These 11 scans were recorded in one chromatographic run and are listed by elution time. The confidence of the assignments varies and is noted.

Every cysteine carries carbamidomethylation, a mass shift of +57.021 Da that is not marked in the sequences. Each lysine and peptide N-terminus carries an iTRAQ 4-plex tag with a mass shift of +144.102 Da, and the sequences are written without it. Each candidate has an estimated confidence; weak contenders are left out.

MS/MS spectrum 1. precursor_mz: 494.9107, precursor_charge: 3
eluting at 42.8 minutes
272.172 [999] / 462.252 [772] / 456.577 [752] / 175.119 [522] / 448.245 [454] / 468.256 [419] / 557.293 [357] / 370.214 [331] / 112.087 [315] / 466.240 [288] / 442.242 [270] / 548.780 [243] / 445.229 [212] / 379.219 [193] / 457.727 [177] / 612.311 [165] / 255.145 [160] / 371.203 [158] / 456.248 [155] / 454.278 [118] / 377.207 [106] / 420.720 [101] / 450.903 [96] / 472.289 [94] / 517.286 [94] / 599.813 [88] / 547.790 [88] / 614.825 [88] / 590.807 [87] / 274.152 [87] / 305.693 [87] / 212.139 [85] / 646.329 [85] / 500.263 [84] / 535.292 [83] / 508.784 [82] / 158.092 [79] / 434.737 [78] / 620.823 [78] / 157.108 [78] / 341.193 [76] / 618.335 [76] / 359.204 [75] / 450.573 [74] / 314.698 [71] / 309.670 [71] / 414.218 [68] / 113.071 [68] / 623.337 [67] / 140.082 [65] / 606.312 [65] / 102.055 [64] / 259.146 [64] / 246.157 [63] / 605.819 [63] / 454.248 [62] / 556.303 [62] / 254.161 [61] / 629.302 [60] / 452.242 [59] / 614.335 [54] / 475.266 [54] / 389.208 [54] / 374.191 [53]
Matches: {"ESREERLS[Phospho]PR": "firm"}
Modifications: phosphorylation on S8
Neutral mass: 1481.710 Da
Ions assigned:
y2: 272.17
parent-H3PO4³⁺: 462.25
y1: 175.12
b8-H3PO4²⁺: 557.29
y6-H3PO4²⁺: 370.21
immonium R-NH3: 112.09
b6²⁺: 466.24
b6-NH3²⁺: 457.73
y2-NH3: 255.15
y4-H3PO4: 454.28
b3: 517.29
b1: 274.15
y5-H3PO4²⁺: 305.69
b4: 646.33
b3-NH3: 500.26
y1-NH3: 158.09
y7-H3PO4²⁺: 434.74
y1-H2O: 157.11
y3-H3PO4: 341.19
a4: 618.34
immonium E: 102.06
b3²⁺: 259.15
a1: 246.16
b9-H3PO4²⁺: 605.82
y9-H3PO4²⁺: 556.30
y2-H2O: 254.16
b4-NH3: 629.30

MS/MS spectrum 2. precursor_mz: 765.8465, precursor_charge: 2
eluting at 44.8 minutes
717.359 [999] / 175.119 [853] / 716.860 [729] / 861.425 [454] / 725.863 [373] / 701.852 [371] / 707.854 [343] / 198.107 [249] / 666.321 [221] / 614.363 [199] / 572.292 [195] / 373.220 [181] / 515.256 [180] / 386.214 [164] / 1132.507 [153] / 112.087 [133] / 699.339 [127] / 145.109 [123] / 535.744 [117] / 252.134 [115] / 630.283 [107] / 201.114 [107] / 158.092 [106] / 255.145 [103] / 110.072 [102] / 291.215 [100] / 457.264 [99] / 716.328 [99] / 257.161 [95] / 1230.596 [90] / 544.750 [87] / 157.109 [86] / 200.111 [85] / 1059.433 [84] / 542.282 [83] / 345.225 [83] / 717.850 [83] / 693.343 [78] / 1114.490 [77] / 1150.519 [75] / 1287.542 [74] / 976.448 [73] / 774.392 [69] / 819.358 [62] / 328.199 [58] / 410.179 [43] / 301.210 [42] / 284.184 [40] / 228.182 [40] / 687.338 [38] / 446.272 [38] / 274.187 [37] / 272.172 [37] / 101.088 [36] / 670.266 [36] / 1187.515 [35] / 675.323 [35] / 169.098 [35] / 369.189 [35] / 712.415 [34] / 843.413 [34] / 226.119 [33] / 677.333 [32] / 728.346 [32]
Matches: {"RSS[Phospho]DSCPATAVR": "fair", "RS[Phospho]SDSCPATAVR": "speculative"}
The fragments leave the site open.
Neutral mass: 1529.678 Da
Ions assigned, taking the likeliest candidate:
parent-H3PO4²⁺ M+1: 717.36
y1: 175.12
parent-H3PO4²⁺: 716.86
y8: 861.43
y6: 614.36
b4-H3PO4: 572.29
y11-H3PO4: 1132.51
immonium R-NH3: 112.09
tag ion: 145.11
y1-NH3: 158.09
b3-H3PO4: 457.26
y2-NH3: 257.16
b9-H3PO4²⁺: 544.75
y1-H2O: 157.11
y3: 345.23
y9: 976.45
y7: 774.39
b6-H3PO4: 819.36
y3-NH3: 328.20
b6-H3PO4²⁺: 410.18
b1: 301.21
y4: 446.27
y2: 274.19
b4: 670.27
y8-H2O: 843.41

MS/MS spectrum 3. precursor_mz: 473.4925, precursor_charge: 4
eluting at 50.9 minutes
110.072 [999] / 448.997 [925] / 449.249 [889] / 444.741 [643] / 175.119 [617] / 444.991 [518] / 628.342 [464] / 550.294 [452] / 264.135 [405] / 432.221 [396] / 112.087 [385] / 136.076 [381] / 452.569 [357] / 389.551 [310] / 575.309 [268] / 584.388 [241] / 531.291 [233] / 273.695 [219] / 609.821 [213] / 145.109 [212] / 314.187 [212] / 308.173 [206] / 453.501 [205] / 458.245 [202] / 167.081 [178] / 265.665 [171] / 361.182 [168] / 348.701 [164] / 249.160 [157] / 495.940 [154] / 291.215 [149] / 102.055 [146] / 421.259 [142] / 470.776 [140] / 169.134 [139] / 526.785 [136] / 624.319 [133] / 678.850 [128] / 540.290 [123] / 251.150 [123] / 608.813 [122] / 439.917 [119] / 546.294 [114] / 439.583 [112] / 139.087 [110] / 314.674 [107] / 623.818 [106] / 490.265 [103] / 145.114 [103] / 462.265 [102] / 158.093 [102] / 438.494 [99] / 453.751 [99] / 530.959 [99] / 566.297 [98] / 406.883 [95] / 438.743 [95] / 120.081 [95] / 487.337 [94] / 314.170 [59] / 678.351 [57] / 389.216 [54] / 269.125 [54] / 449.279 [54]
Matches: {"YLHS[Phospho]PERRPVAGER": "firm"}
Modifications: phosphorylation on S4
Neutral mass: 1889.941 Da
Ions assigned:
immonium H: 110.07
parent-H3PO4⁴⁺: 449.00
parent-H3PO4⁴⁺ M+1: 449.25
y1: 175.12
y6: 628.34
y4: 432.22
immonium R-NH3: 112.09
immonium Y: 136.08
y10³⁺: 389.55
y10-NH3²⁺: 575.31
y5: 531.29
tag ion: 145.11
y8³⁺: 314.19
b1: 308.17
y3: 361.18
immonium E: 102.06
b2: 421.26
y8²⁺: 470.78
y9-NH3²⁺: 526.79
int. LH: 251.15
y6²⁺: 314.67
y8-NH3²⁺: 462.27
y1-NH3: 158.09
b4-H3PO4²⁺: 314.17

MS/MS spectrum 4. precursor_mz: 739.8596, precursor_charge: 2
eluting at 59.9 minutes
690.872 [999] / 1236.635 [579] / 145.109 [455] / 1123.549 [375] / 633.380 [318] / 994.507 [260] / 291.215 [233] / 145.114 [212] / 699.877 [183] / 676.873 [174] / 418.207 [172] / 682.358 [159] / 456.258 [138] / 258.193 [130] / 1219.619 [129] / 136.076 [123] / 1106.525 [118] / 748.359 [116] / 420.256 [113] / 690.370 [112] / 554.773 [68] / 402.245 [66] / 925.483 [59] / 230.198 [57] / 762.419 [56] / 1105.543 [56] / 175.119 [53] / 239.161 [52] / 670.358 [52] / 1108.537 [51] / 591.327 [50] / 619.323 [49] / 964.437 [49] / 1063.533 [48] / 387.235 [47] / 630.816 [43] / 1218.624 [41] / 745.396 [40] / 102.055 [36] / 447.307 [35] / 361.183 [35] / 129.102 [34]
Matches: {"IES[Phospho]YEGREK": "firm"}
Modifications: phosphorylation on S3
Neutral mass: 1477.705 Da
Ions assigned:
parent-H3PO4²⁺: 690.87
tag ion: 145.11
y8-H3PO4: 1123.55
y4: 633.38
y7-H3PO4: 994.51
y1: 291.22
b3-H3PO4: 456.26
b1: 258.19
immonium Y: 136.08
b5-H3PO4: 748.36
y2: 420.26
y2-H2O: 402.25
y6: 925.48
a1: 230.20
y5: 762.42
b4-H3PO4: 619.32
b2: 387.24
y5-NH3: 745.40
immonium E: 102.06

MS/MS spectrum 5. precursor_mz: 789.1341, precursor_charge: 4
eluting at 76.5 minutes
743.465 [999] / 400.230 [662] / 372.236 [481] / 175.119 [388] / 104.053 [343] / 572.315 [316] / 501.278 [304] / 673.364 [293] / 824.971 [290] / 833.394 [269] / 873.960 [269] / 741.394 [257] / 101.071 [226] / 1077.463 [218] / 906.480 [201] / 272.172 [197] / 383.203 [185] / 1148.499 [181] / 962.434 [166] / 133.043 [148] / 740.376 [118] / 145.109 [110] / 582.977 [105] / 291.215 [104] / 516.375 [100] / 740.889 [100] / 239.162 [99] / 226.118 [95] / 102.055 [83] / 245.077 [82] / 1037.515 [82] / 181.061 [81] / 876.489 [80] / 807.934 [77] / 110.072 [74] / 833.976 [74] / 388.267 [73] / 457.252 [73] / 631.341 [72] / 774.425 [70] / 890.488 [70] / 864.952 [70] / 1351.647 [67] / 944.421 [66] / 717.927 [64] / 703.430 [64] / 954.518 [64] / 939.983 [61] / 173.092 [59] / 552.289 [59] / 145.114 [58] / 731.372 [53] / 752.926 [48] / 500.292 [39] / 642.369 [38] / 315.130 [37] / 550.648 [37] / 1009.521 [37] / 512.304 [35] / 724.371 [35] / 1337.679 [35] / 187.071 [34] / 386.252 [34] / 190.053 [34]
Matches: {"VKSGT[Phospho]PPRPGSVTNMQADECTATPQR": "fair", "VKS[Phospho]GTPPRPGSVTNMQADECTATPQR": "speculative"}
The fragments leave the site open.
Neutral mass: 3152.507 Da
Ions assigned, taking the likeliest candidate:
b5-H3PO4: 743.47
y3: 400.23
b5-H3PO4²⁺: 372.24
y1: 175.12
immonium M: 104.05
y5: 572.32
y4: 501.28
y6: 673.36
b14-H3PO4²⁺: 824.97
y7: 833.39
b14²⁺: 873.96
immonium Q: 101.07
y9: 1077.46
y3-NH3: 383.20
y10: 1148.50
y8: 962.43
immonium C(cam): 133.04
tag ion: 145.11
b14³⁺: 582.98
b2: 516.38
int. PQ: 226.12
immonium E: 102.06
int. DE: 245.08
b13-H2O²⁺: 807.93
b15-H3PO4²⁺: 890.49
b14-H2O²⁺: 864.95
y8-H2O: 944.42
b16-H3PO4²⁺: 954.52
int. TA: 173.09
int. QAD: 315.13
int. AD: 187.07

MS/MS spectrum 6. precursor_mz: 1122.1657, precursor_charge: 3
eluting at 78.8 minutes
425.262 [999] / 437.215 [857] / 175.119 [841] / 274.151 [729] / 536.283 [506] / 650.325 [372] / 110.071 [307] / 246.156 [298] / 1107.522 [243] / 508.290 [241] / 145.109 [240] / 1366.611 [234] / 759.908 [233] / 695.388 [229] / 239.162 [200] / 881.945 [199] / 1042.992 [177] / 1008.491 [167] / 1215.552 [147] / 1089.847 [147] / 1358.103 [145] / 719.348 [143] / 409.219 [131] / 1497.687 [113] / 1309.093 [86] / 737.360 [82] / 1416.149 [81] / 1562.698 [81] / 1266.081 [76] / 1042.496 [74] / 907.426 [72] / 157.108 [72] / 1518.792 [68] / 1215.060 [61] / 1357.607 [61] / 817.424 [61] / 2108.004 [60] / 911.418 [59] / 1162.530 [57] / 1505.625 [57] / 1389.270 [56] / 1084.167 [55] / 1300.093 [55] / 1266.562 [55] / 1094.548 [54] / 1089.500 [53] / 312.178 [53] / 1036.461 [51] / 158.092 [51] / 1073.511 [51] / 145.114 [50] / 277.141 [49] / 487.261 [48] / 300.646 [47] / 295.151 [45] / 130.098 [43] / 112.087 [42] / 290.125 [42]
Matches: {"EYVNSTSEES[Phospho]HDEDEIRPVQQQDLHR": "fair", "EYVNSTS[Phospho]EESHDEDEIRPVQQQDLHR": "speculative"}
The fragments leave the site open.
Neutral mass: 3363.475 Da
Ions assigned, taking the likeliest candidate:
y3: 425.26
b2: 437.22
y1: 175.12
b1: 274.15
b3: 536.28
b4: 650.33
immonium H: 110.07
a1: 246.16
a3: 508.29
tag ion: 145.11
y12²⁺: 759.91
y11²⁺: 695.39
y14²⁺: 881.95
y17-H3PO4²⁺ M+1: 1042.99
y20-H3PO4²⁺ M+1: 1215.55
b5-H2O: 719.35
a2: 409.22
y22-H3PO4²⁺: 1309.09
b5: 737.36
y17-H3PO4²⁺: 1042.50
b7-H2O: 907.43
y1-H2O: 157.11
y20-H3PO4²⁺: 1215.06
y13²⁺: 817.42
b21-H3PO4²⁺: 1300.09
parent-H3PO4³⁺: 1089.50
y2: 312.18
b8-H2O: 1036.46
y1-NH3: 158.09
y2-NH3: 295.15
immonium R-NH3: 112.09

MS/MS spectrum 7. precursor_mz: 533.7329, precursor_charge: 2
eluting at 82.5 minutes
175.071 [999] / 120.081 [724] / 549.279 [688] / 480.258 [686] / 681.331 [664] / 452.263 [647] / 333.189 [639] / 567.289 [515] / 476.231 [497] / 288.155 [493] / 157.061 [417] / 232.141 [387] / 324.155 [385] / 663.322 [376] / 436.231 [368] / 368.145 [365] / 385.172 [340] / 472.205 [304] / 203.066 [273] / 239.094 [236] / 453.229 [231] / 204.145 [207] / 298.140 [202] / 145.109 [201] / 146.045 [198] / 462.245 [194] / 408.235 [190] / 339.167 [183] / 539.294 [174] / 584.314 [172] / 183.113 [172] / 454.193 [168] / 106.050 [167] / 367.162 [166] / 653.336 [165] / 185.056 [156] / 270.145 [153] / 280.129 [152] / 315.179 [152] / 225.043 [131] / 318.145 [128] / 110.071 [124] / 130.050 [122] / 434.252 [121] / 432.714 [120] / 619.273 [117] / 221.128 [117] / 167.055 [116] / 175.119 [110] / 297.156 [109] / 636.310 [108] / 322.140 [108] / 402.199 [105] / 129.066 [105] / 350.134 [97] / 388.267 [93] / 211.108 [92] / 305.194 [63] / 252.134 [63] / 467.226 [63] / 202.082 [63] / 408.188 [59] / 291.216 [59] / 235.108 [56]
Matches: {"STFSNLS[Phospho]S": "good", "STFSNLSS[Phospho]": "speculative"}
The fragments leave the site open.
Modifications: phosphorylation on S7
Neutral mass: 1065.451 Da
Ions assigned, taking the likeliest candidate:
y2-H3PO4: 175.07
immonium F: 120.08
b4-H2O: 549.28
b3: 480.26
b5: 681.33
a3: 452.26
b2: 333.19
b4: 567.29
y3-H3PO4: 288.16
b1: 232.14
b5-H2O: 663.32
a1: 204.15
tag ion: 145.11
b3-H2O: 462.25
a4: 539.29
y1: 106.05
a5: 653.34
b2-H2O: 315.18
y4-H3PO4: 402.20
a2: 305.19
int. SN: 202.08
int. FS: 235.11

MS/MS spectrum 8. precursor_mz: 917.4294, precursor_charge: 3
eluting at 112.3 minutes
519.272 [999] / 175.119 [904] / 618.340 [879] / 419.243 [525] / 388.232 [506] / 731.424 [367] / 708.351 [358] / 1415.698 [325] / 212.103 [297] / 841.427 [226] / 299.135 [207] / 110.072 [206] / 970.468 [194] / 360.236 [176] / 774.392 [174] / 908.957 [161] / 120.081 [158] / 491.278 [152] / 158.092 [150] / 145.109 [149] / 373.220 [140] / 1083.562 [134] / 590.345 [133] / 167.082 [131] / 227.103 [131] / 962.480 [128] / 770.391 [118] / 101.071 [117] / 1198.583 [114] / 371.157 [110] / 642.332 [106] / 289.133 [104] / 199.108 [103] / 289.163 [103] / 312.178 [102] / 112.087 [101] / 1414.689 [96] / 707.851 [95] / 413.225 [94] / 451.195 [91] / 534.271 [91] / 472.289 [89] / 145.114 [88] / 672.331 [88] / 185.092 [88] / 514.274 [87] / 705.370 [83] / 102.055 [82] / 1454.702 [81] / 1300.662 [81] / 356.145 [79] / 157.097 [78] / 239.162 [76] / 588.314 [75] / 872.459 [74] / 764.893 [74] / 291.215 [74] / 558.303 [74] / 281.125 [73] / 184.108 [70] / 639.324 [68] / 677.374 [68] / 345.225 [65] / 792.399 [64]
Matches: {"GSVMVLPNS[Phospho]STPSADLEAQQTTHR": "speculative", "GSVMVLPNSST[Phospho]PSADLEAQQTTHR": "speculative", "GSVMVLPNSS[Phospho]TPSADLEAQQTTHR": "speculative", "GSVMVLPNSSTPS[Phospho]ADLEAQQTTHR": "speculative"}
The fragments leave the site open.
Neutral mass: 2749.266 Da
Ions assigned, taking the likeliest candidate:
b4: 519.27
y1: 175.12
b5: 618.34
b3: 388.23
b6: 731.42
int. PN: 212.10
y7: 841.43
immonium H: 110.07
y8: 970.47
a3: 360.24
a4: 491.28
y1-NH3: 158.09
tag ion: 145.11
y9: 1083.56
a5: 590.35
int. PS-H2O: 167.08
y6: 770.39
immonium Q: 101.07
y10: 1198.58
int. PSAD: 371.16
y5: 642.33
int. TP: 199.11
b2: 289.16
y2: 312.18
immonium R-NH3: 112.09
y3: 413.23
int. PS: 185.09
y4: 514.27
immonium E: 102.06
int. PS-CO: 157.10
int. PN-CO: 184.11

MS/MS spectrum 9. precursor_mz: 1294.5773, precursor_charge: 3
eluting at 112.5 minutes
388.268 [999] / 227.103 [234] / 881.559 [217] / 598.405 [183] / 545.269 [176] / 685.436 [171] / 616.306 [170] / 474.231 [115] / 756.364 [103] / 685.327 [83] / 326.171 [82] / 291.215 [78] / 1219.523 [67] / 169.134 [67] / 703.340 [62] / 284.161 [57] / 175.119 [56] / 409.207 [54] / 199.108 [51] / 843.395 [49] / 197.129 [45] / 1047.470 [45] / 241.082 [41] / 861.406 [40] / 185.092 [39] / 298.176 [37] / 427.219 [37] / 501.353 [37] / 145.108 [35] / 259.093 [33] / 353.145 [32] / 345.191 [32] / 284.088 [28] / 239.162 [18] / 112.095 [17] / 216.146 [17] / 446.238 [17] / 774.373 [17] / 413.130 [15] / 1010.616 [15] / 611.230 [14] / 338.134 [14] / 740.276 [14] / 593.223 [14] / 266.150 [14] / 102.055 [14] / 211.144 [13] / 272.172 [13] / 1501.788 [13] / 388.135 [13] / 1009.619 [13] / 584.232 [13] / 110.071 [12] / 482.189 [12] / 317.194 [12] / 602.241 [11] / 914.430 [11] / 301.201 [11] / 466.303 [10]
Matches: {"AEEAASASADGDPSGEEEEPEVTSS[Phospho]DTGAPVSPLPK": "speculative", "AEEAASASADGDPSGEEEEPEVTS[Phospho]SDTGAPVSPLPK": "speculative", "AEEAASASADGDPS[Phospho]GEEEEPEVTSSDTGAPVSPLPK": "speculative", "AEEAASASADGDPSGEEEEPEVTSSDT[Phospho]GAPVSPLPK": "speculative"}
The fragments leave the site open.
Neutral mass: 3880.710 Da
Ions assigned, taking the likeliest candidate:
y2: 388.27
int. EP: 227.10
y7: 881.56
y4: 598.41
b4: 545.27
y5: 685.44
b5: 616.31
b3: 474.23
b7-H2O: 756.36
b6-H2O: 685.33
int. PEV: 326.17
y1: 291.22
b12: 1219.52
int. PV-CO: 169.13
b6: 703.34
int. PVS: 284.16
int. EP-CO: 199.11
b8-H2O: 843.40
int. PV: 197.13
b10: 1047.47
int. EE-H2O: 241.08
b8: 861.41
int. PS: 185.09
int. SPL: 298.18
int. PEVT: 427.22
y3: 501.35
tag ion: 145.11
int. EE: 259.09
b2: 345.19
b1: 216.15
a3: 446.24
b7: 774.37
y9 M+1: 1010.62
int. PVS-H2O: 266.15
immonium E: 102.06
int. PL: 211.14
int. EEE: 388.14
y9: 1009.62
a2: 317.19
b9-H2O: 914.43

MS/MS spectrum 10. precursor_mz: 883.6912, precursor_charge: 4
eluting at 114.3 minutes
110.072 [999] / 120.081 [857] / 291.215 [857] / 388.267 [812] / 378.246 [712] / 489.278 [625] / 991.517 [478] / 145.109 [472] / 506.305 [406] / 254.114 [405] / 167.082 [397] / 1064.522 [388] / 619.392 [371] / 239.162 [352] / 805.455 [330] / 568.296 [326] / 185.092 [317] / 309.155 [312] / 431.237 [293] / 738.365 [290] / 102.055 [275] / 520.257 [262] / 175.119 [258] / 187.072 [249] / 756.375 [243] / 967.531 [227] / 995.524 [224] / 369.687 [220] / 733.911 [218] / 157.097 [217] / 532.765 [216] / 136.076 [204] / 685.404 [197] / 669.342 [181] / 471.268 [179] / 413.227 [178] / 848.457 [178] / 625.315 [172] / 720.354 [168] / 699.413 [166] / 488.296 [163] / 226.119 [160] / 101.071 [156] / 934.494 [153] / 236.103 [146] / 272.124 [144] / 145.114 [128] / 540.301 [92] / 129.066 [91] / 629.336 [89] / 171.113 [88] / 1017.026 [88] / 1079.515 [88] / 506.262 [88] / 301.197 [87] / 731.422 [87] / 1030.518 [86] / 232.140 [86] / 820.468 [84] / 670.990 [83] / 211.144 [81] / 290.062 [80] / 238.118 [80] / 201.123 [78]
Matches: {"GASAHTS[Phospho]PQTPPARDTPLFPSSLGEGEIQSK": "tentative", "GASAHTSPQT[Phospho]PPARDTPLFPSSLGEGEIQSK": "speculative"}
The fragments leave the site open.
Neutral mass: 3530.736 Da
Ions assigned, taking the likeliest candidate:
immonium H: 110.07
immonium F: 120.08
y1: 291.22
y2: 378.25
y3-NH3: 489.28
y8: 991.52
tag ion: 145.11
y3: 506.31
int. PSS-H2O: 254.11
int. PS-H2O: 167.08
b10-H3PO4: 1064.52
y4: 619.39
y6: 805.46
b5: 568.30
int. PS: 185.09
b4: 431.24
b7-H3PO4: 738.37
immonium E: 102.06
int. GE: 187.07
b7-H3PO4²⁺: 369.69
int. PS-CO: 157.10
b10-H3PO4²⁺: 532.77
b6: 669.34
b4-H2O: 413.23
y3-H2O: 488.30
int. PQ: 226.12
immonium Q: 101.07
y7: 934.49
int. PSS: 272.12
a5: 540.30
int. LG: 171.11
y4-H2O²⁺: 301.20
int. PL: 211.14
int. SL: 201.12

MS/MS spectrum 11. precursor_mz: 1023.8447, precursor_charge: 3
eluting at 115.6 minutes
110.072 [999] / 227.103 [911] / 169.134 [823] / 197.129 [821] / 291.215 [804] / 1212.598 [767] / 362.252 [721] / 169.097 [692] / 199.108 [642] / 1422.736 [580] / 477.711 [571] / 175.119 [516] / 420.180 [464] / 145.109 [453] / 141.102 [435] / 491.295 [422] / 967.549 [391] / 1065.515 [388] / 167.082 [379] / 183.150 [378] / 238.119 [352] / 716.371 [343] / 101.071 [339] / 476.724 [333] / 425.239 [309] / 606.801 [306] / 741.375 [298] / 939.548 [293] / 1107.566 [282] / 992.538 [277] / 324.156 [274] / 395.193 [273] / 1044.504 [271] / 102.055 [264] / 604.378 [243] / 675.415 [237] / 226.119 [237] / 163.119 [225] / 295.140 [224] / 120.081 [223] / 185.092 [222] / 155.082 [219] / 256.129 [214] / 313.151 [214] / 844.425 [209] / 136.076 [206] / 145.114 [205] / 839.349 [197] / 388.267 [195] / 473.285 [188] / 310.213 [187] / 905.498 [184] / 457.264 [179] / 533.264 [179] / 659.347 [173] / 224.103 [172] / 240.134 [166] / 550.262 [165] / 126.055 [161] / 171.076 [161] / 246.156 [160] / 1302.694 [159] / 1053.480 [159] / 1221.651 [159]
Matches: {"RSSTSQTVST[Phospho]PAPEPVIDSTEAIEAK": "speculative", "RSSTS[Phospho]QTVSTPAPEPVIDSTEAIEAK": "speculative", "RSSTSQTVS[Phospho]TPAPEPVIDSTEAIEAK": "speculative", "RS[Phospho]STSQTVSTPAPEPVIDSTEAIEAK": "speculative"}
The fragments leave the site open.
Neutral mass: 3068.512 Da
Ions assigned, taking the likeliest candidate:
y1: 291.22
y2: 362.25
tag ion: 145.11
y3: 491.30
immonium Q: 101.07
y9: 1107.57
y8: 992.54
immonium E: 102.06
y4: 604.38
y5: 675.42
y3-H2O: 473.29
y7: 905.50
b3-H2O: 457.26
y11-NH3: 1302.69

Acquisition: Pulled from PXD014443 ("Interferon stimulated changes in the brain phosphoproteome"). Sample organism: Mus musculus. Conditions of this sample: material: primary astrocytes; extract: singly phosphorylated peptides; fraction: 2. Protease for the digest: trypsin. Instrument = Q Exactive.